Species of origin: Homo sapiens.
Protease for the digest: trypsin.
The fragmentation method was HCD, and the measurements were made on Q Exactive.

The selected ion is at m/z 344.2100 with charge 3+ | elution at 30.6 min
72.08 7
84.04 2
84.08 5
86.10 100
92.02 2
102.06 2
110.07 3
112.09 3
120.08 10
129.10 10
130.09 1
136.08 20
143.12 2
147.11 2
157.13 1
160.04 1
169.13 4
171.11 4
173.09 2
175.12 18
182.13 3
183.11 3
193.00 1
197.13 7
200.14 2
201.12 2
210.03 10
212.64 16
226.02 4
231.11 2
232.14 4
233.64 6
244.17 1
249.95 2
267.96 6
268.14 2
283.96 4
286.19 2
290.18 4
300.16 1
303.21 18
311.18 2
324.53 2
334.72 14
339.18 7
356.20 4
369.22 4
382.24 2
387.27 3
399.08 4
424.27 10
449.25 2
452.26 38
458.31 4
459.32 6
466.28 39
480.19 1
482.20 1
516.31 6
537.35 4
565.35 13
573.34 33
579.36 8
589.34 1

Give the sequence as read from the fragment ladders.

The precursor m/z of 344.2100 at charge 3+ translates to a neutral mass of 1029.608 Da.

y series from the C-terminal end, starting value H2O + H+ (19.018):
y1 175.12: +156.10 = R
y2 303.21: +128.09 = K
y3 466.28: +163.07 = Y
y4 579.36: +113.08 = L/I
Subtract the last y ion from the whole peptide (MH+): 451.26 = a stretch of undetermined residues

b series, N-terminal residue first, counted from a proton (1.007):
b(n) 268.14: +267.13 = a stretch of undetermined residues
b(n) 339.18: +71.04 = A
b(n) 452.26: +113.08 = L/I
b(n) 565.35: +113.09 = L/I
Last b -> MH+ - H2O (whole peptide): 447.25 = a stretch of undetermined residues

Together the steps give [267.13 Da]ALLYKR, with each open stretch written as its mass. Read L as L or I.

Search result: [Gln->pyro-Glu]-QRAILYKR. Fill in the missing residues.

267.13 = [Gln->pyro-Glu]-QR (calculated 267.133)
The whole peptide comes to 1029.608 Da, against 1029.608 measured.

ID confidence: 0.99
Annotation:
175.12	y1 +R
303.21	y2 +K
466.28	y3 +Y
233.64	y3++
579.36	y4 +L
290.18	y4++
382.24	y6++ +AI
268.14	b2 +[Gln->pyro-Glu]-QR
339.18	b3 +A
452.26	b4 +I
565.35	b5 +L
286.19	y2-NH3
449.25	y3-NH3
84.04	a1
311.18	a3
424.27	a4
537.35	a5
84.08	K-NH3 immonium
86.10	L/I immonium
112.09	R-NH3 immonium
136.08	Y immonium